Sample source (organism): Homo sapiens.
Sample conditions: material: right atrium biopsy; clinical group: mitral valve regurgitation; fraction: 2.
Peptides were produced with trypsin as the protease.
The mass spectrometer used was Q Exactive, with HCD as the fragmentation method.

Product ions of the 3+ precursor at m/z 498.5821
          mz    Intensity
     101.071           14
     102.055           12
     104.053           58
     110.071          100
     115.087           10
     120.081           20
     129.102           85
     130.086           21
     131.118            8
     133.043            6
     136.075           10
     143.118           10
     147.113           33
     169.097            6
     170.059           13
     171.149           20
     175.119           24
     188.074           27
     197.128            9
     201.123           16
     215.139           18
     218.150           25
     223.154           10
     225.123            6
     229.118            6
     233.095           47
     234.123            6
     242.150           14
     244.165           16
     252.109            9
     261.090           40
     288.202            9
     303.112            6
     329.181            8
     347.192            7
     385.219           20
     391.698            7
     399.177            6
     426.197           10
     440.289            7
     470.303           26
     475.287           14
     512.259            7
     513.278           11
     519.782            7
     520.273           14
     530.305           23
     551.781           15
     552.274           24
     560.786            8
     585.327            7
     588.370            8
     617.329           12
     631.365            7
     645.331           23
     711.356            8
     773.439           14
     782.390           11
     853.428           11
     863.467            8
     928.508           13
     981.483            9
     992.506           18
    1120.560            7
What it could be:
  MELQEM[+15.9949]QLKEAK 50%
  MEIQEM[+15.9949]QLKEAK 50%
I/L variants: identical fragment masses.
Measured neutral mass: 1492.724 Da
Peak identities for the first candidate: Q immonium = 101.071; E immonium = 102.055; M immonium = 104.053; y1-H2O = 129.102; y1-NH3 = 130.086; y1 = 147.113; y2-NH3 = 201.123; y2 = 218.150; a2 = 233.095; b2 = 261.090; y3-H2O = 329.181; y3 = 347.192; y4 = 475.287; y9-H2O^2 = 551.781; y9-NH3^2 = 552.274; y9^2 = 560.786; y10-CH4SO^2 = 585.327; y5 = 588.370; y10^2 = 617.329; y7 = 863.467; y8-CH4SO = 928.508; y8 = 992.506; y9 = 1120.560